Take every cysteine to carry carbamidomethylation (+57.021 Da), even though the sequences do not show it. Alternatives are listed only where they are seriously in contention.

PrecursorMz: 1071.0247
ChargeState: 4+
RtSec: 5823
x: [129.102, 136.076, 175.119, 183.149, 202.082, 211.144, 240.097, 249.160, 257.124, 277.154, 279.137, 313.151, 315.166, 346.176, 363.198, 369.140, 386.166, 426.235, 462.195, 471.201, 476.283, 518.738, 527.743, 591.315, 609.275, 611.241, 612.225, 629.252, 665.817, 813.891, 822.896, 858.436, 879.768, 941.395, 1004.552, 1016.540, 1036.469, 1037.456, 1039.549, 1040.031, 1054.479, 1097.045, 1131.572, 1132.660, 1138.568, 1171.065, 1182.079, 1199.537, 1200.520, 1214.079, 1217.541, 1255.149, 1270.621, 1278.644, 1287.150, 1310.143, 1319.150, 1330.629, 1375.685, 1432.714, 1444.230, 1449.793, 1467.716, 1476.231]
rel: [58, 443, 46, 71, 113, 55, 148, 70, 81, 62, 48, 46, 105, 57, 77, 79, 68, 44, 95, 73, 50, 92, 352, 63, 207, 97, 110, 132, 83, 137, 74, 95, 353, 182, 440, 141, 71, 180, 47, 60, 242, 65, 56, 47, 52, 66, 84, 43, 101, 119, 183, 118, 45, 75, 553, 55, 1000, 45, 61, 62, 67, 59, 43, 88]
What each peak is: 175.119 -> y1; 363.198 -> y3; 476.283 -> y4; 1004.552 -> y9; 1449.793 -> y13; 1097.045 -> y19^2; 1214.079 -> y21^2; 1270.621 -> y22^2; 1319.150 -> y23^2; 879.768 -> y23^3; 1375.685 -> y24^2; 1432.714 -> y25^2; 1476.231 -> y26^2; 257.124 -> b2; 386.166 -> b3; 629.252 -> b5; 941.395 -> b8; 1054.479 -> b9; 1217.541 -> b10; 1330.629 -> b11; 346.176 -> y3-NH3; 1182.079 -> y21-CH4SO^2; 1287.150 -> y23-CH4SO^2; 1310.143 -> y23-H2O^2; 1444.230 -> y26-CH4SO^2; 1467.716 -> y26-NH3^2; 240.097 -> b2-NH3; 369.140 -> b3-NH3; 611.241 -> b5-H2O; 612.225 -> b5-NH3; 1036.469 -> b9-H2O; 1037.456 -> b9-NH3; 1199.537 -> b10-H2O; 1200.520 -> b10-NH3; 183.149 -> internal LP-CO; 202.082 -> internal SN; 211.144 -> internal LP; 249.160 -> internal LY-CO; 277.154 -> internal LY; 313.151 -> internal PTN; 315.166 -> internal ISN; 426.235 -> internal PTNL; 136.076 -> Y immonium
Top candidate: QQEQDPTNLYISNLPLSM(ox)DEQELEGM(ox)LKPFGQVISTR [99%]
Monoisotopic mass: 4280.0617 Da | Precursor error: +1.9 ppm | Bond coverage: 18 of 36 | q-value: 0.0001 | Taxon: Mus musculus | Precursor neutral mass: 4280.070 Da

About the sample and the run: The sample is from Mus musculus. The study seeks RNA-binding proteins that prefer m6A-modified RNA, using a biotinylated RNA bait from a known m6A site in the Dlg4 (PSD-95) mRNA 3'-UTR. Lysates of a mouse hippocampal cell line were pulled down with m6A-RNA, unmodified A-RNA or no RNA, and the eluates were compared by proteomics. Experimental condition: strain: mHippoE-2; material: hippocampal cell line lysate; extract: RNA pulldown, streptavidin-agarose, biotin elution. Protease: trypsin. Which instrument? Q Exactive HF.